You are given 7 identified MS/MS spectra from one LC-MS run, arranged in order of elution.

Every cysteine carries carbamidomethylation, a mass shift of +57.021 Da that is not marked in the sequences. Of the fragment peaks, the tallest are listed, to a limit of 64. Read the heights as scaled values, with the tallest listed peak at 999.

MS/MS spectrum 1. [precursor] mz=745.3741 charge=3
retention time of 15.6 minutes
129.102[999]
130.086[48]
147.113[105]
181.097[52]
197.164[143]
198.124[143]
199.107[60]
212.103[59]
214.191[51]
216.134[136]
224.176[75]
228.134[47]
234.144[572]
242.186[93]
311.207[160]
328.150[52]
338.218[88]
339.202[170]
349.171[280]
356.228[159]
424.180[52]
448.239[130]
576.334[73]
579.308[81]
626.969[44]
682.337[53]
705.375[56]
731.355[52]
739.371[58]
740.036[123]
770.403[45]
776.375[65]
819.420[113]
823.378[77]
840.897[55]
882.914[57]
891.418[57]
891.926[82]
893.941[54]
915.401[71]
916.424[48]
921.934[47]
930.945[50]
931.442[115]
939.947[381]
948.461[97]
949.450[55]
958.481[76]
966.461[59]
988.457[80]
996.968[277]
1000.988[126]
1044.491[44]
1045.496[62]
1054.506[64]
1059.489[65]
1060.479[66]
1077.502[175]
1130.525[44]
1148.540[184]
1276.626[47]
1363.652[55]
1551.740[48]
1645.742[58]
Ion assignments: {"147.113": "y1 +K", "234.144": "y2 +S", "349.171": "y3 +D", "448.239": "y4 +V", "576.334": "y5 +K", "705.375": "y6 +E", "819.420": "y7 +N", "948.461": "y8 +E", "1077.502": "y9 +E", "1148.540": "y10 +A", "1276.626": "y11 +K", "682.337": "y12++ +S", "1551.740": "y14 +ST", "776.375": "y14++", "840.897": "y15++ +E", "891.418": "y16++ +T", "939.947": "y17++ +P", "626.969": "y17+++", "996.968": "y18++ +N", "242.186": "b2 +KI", "356.228": "b3 +N", "770.403": "b7", "958.481": "b9 +TS", "579.308": "b11++ +KA", "893.941": "b16++", "1000.988": "b18++ +VD", "129.102": "y1-H2O", "130.086": "y1-NH3", "216.134": "y2-H2O", "931.442": "y8-NH3", "1059.489": "y9-H2O", "1060.479": "y9-NH3", "1130.525": "y10-H2O", "882.914": "y16-NH3++", "930.945": "y17-H2O++", "988.457": "y18-NH3++", "224.176": "b2-H2O", "338.218": "b3-H2O", "339.202": "b3-NH3", "214.191": "a2", "739.371": "precursor-H2O+++", "181.097": "internal PT-H2O", "199.107": "internal PT", "212.103": "internal NP", "228.134": "internal IN", "328.150": "internal PTE", "891.926": "y16++ isotope"}
Likeliest peptide: KINPTESTSKAEENEKVDSK
P(correct): 99%

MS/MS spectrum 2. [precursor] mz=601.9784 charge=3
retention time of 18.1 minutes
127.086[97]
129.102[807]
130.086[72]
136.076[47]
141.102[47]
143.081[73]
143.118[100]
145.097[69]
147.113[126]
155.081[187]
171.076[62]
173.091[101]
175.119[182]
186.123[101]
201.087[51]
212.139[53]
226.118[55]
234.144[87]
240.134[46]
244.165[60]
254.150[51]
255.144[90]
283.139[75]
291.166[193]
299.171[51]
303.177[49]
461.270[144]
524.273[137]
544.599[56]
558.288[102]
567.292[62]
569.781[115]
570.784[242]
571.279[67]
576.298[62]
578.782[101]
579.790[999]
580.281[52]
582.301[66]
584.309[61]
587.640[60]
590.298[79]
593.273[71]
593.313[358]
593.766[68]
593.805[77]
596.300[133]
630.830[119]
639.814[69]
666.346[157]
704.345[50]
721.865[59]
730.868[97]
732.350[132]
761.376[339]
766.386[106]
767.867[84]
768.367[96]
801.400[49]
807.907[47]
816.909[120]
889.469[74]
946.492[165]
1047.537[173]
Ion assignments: {"147.113": "y1 +K", "234.144": "y2 +S", "291.166": "y3 +G", "461.270": "y5 +GI", "576.298": "y6 +D", "761.376": "y8 +GQ", "889.469": "y9 +K", "946.492": "y10 +G", "1047.537": "y11 +T", "524.273": "y11++", "630.830": "y14++ +GGV", "666.346": "y15++ +A", "730.868": "y16++ +E", "766.386": "y17++ +A", "816.909": "y18++ +T", "129.102": "y1-H2O", "130.086": "y1-NH3", "558.288": "y6-H2O", "593.313": "y13-H2O++", "593.805": "y13-NH3++", "721.865": "y16-H2O++", "807.907": "y18-H2O++", "255.144": "b2-H2O", "596.300": "precursor-NH3+++"}
Likeliest peptide: (+43.01)-KTAEAGGVTGKGQDGIGSK
P(correct): 99%

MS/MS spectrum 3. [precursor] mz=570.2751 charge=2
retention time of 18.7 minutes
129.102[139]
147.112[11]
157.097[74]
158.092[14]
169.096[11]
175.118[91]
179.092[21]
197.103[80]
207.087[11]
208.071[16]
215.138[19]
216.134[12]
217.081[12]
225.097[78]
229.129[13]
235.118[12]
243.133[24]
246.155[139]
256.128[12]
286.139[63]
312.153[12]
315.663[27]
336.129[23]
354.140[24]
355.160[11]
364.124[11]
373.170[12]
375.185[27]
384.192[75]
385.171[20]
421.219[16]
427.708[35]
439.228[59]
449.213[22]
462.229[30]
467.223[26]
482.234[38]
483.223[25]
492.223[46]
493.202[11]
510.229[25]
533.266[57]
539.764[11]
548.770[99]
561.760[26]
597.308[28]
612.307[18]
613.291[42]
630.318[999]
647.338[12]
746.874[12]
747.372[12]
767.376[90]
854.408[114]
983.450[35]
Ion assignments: {"175.118": "y1 +R", "246.155": "y2 +A", "462.229": "y4 +SE", "533.266": "y5 +A", "630.318": "y6 +P", "315.663": "y6++", "767.376": "y7 +H", "384.192": "y7++", "854.408": "y8 +S", "427.708": "y8++", "983.450": "y9 +E", "157.097": "b1 +(+43.01)-L", "286.139": "b2 +E", "373.170": "b3 +S", "510.229": "b4 +H", "483.223": "b9++", "158.092": "y1-NH3", "229.129": "y2-NH3", "612.307": "y6-H2O", "613.291": "y6-NH3", "375.185": "y7-H2O++", "355.160": "b3-H2O", "129.102": "a1", "482.234": "a4", "561.760": "precursor-NH3++", "169.096": "internal PA", "197.103": "internal SH-CO", "207.087": "internal SH-H2O", "217.081": "internal ES", "225.097": "internal SH", "235.118": "internal HP", "256.128": "internal PAS", "336.129": "internal ESH-H2O", "354.140": "internal ESH", "385.171": "internal PASE"}
Likeliest peptide: (+43.01)-LESHPASEAR
P(correct): 99%

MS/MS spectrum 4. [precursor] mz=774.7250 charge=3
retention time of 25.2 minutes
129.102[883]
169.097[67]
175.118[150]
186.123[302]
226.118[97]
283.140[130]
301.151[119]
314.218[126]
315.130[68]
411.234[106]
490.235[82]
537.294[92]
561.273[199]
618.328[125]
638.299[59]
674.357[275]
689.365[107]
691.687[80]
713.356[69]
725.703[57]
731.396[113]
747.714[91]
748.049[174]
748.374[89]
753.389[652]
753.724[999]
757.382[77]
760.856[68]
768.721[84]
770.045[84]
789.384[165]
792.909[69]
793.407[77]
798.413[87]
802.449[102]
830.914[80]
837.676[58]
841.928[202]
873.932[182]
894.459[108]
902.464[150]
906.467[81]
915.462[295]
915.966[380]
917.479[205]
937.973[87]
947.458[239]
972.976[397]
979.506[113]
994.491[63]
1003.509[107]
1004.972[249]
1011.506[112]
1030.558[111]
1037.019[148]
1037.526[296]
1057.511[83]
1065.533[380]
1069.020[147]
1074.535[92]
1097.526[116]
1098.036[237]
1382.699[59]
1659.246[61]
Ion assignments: {"175.118": "y1 +R", "490.235": "y4 +SNN", "561.273": "y5 +A", "674.357": "y6 +I", "789.384": "y7 +D", "902.464": "y8 +L", "1003.509": "y9 +T", "1074.535": "y10 +A", "873.932": "y16++", "947.458": "y17++ +F", "1004.972": "y18++ +D", "1069.020": "y19++ +K", "1097.526": "y20++ +G", "186.123": "b2 +KG", "314.218": "b3 +K", "1057.511": "y10-NH3", "1382.699": "y13-CH4SO", "792.909": "y14-H2O++", "841.928": "y16-CH4SO++", "915.462": "y17-CH4SO++", "972.976": "y18-CH4SO++", "1037.019": "y19-CH4SO++", "169.097": "b2-NH3", "411.234": "b4-H2O", "1065.533": "b20-H2O++", "753.389": "precursor-CH4SO+++", "768.721": "precursor-H2O+++", "301.151": "internal GKD", "753.724": "precursor-CH4SO+++ isotope", "793.407": "y14-H2O++ isotope", "915.966": "y17-CH4SO++ isotope", "1037.526": "y19-CH4SO++ isotope", "1098.036": "y20++ isotope"}
Likeliest peptide: KGKDFSGRPQM(+15.99)ATLDIASNNR
P(correct): 95%
Also possible: GKDFSGRPQM(+15.99)ATLDIASNNRK (5%)
Different peptides fit this precursor.

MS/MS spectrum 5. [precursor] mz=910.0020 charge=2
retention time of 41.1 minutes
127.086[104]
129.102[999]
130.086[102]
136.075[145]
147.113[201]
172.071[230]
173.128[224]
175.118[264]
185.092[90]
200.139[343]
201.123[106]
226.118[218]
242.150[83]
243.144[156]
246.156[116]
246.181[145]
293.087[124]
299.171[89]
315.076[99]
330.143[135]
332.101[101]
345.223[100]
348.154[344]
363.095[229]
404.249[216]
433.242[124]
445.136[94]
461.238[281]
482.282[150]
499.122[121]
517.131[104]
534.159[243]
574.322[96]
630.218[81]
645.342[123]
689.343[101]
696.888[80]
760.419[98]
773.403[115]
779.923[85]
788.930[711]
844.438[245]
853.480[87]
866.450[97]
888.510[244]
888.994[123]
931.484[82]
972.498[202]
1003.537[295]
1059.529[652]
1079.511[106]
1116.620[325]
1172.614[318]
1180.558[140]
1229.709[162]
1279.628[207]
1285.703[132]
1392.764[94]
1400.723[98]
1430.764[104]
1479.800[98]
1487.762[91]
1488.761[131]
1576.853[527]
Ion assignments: {"147.113": "y1 +K", "246.181": "y2 +V", "404.249": "y4 +SA", "760.419": "y7 +NLE", "888.510": "y8 +K", "1003.537": "y9 +D", "1116.620": "y10 +I", "1229.709": "y11 +L", "1392.764": "y12 +Y", "696.888": "y12++", "1479.800": "y13 +S", "1576.853": "y14 +P", "788.930": "y14++", "243.144": "b2 +(+43.01)-AK", "931.484": "b8", "129.102": "y1-H2O", "130.086": "y1-NH3", "779.923": "y14-H2O++", "226.118": "b2-NH3", "330.143": "internal PSY-H2O", "348.154": "internal PSY", "461.238": "internal PSYL", "574.322": "internal PSYLI", "689.343": "internal PSYLID", "136.075": "imm(Y)"}
Likeliest peptide: (+43.01)-AKPSYLIDKNLESAVK
P(correct): 99%

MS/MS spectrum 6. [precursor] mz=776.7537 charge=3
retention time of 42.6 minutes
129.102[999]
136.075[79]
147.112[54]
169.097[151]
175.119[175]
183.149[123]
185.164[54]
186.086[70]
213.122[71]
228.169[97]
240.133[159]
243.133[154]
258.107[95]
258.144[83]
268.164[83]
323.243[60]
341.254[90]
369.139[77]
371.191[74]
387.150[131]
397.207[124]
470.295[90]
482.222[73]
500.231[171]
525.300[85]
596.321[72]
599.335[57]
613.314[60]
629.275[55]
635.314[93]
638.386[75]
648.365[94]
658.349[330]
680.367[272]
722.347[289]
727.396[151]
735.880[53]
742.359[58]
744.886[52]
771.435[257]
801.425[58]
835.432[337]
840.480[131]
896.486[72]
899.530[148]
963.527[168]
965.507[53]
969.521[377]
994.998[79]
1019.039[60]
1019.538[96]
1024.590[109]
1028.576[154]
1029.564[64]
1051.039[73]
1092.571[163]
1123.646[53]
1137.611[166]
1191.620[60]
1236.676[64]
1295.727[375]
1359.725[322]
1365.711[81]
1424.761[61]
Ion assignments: {"175.119": "y1 +R", "635.314": "y5", "722.347": "y6 +S", "835.432": "y7 +I", "963.527": "y8 +K", "1092.571": "y9 +E", "596.321": "y10++ +V", "1359.725": "y12 +PA", "680.367": "y12++", "744.886": "y13++ +E", "801.425": "y14++ +L", "1051.039": "y18++", "228.169": "b2 +KV", "341.254": "b3 +I", "470.295": "b4 +E", "599.335": "b5 +E", "727.396": "b6 +Q", "840.480": "b7 +L", "969.521": "b8 +E", "1137.611": "b10 +PA", "1236.676": "b11 +V", "1365.711": "b12 +E", "658.349": "y6-CH4SO", "771.435": "y7-CH4SO", "899.530": "y8-CH4SO", "1028.576": "y9-CH4SO", "1295.727": "y12-CH4SO", "648.365": "y12-CH4SO++", "1424.761": "y13-CH4SO", "735.880": "y13-H2O++", "1019.039": "y18-CH4SO++", "323.243": "b3-H2O", "169.097": "internal PA", "240.133": "internal EK-H2O", "243.133": "internal IE", "258.107": "internal EQ", "258.144": "internal EK", "268.164": "internal PAV", "369.139": "internal EEQ-H2O", "371.191": "internal EQL", "387.150": "internal EEQ", "397.207": "internal EPAV", "500.231": "internal IEEQ", "525.300": "internal PAVEK", "638.386": "internal PAVEKI", "1019.538": "y18-CH4SO++ isotope"}
Likeliest peptide: KVIEEQLEPAVEKISIM(+15.99)AER
P(correct): 99%

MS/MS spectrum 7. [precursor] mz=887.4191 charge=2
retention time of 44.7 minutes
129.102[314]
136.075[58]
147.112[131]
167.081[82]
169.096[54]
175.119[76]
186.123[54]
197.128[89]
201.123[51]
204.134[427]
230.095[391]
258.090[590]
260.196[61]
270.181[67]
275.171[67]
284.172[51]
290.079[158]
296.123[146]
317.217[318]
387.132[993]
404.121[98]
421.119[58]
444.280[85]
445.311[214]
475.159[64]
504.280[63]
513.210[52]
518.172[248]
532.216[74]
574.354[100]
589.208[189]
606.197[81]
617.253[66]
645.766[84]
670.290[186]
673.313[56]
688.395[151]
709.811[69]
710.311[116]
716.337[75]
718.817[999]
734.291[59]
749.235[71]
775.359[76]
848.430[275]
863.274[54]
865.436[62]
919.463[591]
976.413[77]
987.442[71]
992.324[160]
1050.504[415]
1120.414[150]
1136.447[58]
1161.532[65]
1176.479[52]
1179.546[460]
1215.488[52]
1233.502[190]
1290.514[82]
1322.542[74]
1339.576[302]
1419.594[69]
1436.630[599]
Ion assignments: {"147.112": "y1 +K", "204.134": "y2 +G", "317.217": "y3 +L", "445.311": "y4 +K", "574.354": "y5 +E", "688.395": "y6 +N", "848.430": "y7 +C", "919.463": "y8 +A", "1050.504": "y9 +M", "1179.546": "y10 +E", "1339.576": "y11 +C", "670.290": "y11++", "1436.630": "y12 +P", "718.817": "y12++", "775.359": "y13++ +L", "129.102": "y1-H2O", "186.123": "y2-H2O", "1161.532": "y10-H2O", "1322.542": "y11-NH3", "1419.594": "y12-NH3", "709.811": "y12-H2O++", "710.311": "y12-NH3++", "197.128": "a2", "230.095": "internal PC-CO", "258.090": "internal PC", "290.079": "internal CE", "387.132": "internal PCE", "404.121": "internal CNE", "421.119": "internal CEM", "475.159": "internal ACNE", "518.172": "internal PCEM", "532.216": "internal CNEK", "589.208": "internal PCEMA", "749.235": "internal PCEMAC"}
Likeliest peptide: (-17.03)-QLLPCEMACNEKLGK
P(correct): 99%

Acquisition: Organism(s): Homo sapiens. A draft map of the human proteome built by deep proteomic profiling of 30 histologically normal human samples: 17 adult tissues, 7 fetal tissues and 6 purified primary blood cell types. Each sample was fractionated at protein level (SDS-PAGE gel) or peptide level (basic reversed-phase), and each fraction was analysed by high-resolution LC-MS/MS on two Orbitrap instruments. Enzymatic digestion was performed using trypsin. The technique used to fragment the peptides was HCD.